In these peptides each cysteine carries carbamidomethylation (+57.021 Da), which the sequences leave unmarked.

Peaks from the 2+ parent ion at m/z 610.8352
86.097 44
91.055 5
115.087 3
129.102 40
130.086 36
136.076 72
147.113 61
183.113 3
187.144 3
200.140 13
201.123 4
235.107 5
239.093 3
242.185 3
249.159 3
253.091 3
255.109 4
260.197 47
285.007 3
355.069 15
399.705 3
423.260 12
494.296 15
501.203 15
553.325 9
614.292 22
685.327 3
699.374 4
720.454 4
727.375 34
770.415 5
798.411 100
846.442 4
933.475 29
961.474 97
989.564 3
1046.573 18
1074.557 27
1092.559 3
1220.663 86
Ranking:
  DRNDLIAYLK, 99%
Formula: C54H89N15O17 | Monoisotopic mass: 1219.6561 Da | Precursor mass error: -0.2 ppm | Explained intensity: 89% | Cleavages seen: 7 of 9 | Protein: Cytochrome c (BJF96_g4246, A0A2J8FGF0) | Position in protein: 93-102 | Species: Verticillium dahliae | Precursor neutral mass: 1219.656 Da | Order not shown by the fragments: R2-D4
Explained peaks: y1 147.113; y2 260.197; y3 423.260; y4 494.296; y9++ 553.325; b4 501.203; b5 614.292; b6 727.375; b7 798.411; b7++ 399.705; b8 961.474; b9 1074.557; y1-H2O 129.102; y1-NH3 130.086; y2-H2O 242.185; b2-NH3 255.109; a6 699.374; a7 770.415; a8 933.475; prec 1220.663; internal-AY 235.107; imm(L/I) 86.097; imm(Y) 136.076

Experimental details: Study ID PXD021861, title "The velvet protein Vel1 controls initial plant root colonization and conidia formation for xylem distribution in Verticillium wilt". The sample material stems from Verticillium dahliae JR2. Proteins were subjected to digestion with trypsin. MS instrument: Q Exactive HF. Peaks come from MaxQuant's processed lists, in which most multiply charged fragments are given as 1+.